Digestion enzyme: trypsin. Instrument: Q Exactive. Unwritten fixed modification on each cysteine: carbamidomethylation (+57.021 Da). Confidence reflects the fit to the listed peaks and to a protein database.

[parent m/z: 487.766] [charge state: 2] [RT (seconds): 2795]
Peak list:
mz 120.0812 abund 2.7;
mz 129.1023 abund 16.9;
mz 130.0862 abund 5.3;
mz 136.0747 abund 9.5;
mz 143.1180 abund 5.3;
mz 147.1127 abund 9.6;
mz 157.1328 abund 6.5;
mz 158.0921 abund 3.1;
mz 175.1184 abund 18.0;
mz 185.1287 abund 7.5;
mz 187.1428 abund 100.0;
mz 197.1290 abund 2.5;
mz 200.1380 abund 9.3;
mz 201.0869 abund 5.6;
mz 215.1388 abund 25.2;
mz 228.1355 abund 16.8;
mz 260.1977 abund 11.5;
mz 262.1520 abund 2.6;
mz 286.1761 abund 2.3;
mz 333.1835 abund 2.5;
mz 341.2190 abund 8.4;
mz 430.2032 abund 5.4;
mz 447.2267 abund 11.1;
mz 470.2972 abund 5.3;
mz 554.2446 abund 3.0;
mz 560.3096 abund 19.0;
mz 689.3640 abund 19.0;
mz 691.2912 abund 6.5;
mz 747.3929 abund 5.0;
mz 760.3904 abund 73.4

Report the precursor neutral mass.
Subtract 1.00728 from the m/z and multiply the result by 2: 973.517 Da.

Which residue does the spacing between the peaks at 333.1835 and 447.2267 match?
It works out to 114.0432, which fits asparagine (N) (residue mass 114.0429).

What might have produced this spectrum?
{"TLAEINASR": 0.99}

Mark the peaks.
157.13 -> LA-CO internal; 158.09 -> y_1-NH3; 175.12 -> y_1; 185.13 -> LA internal; 187.14 -> a_2; 197.13 -> b_2-H2O; 200.14 -> IN-CO internal; 201.09 -> AE internal; 215.14 -> b_2; 228.14 -> IN internal; 262.15 -> y_2; 286.18 -> b_3; 333.18 -> y_3; 430.20 -> y_4-NH3; 447.23 -> y_4; 560.31 -> y_5; 689.36 -> y_6; 760.39 -> y_7

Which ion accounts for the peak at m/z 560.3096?
The peak at m/z 560.3096 is assigned to y_5, which represents the last 5 residues (INASR), charge 1+.

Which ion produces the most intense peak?
Assignment for m/z 187.1428: a_2, i.e. the first 2 residues (TL), charge 1+, minus CO.

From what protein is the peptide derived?
Cytoplasmic dynein 1 intermediate chain 2 (Dync1i2, Q62871), residues 617 to 625.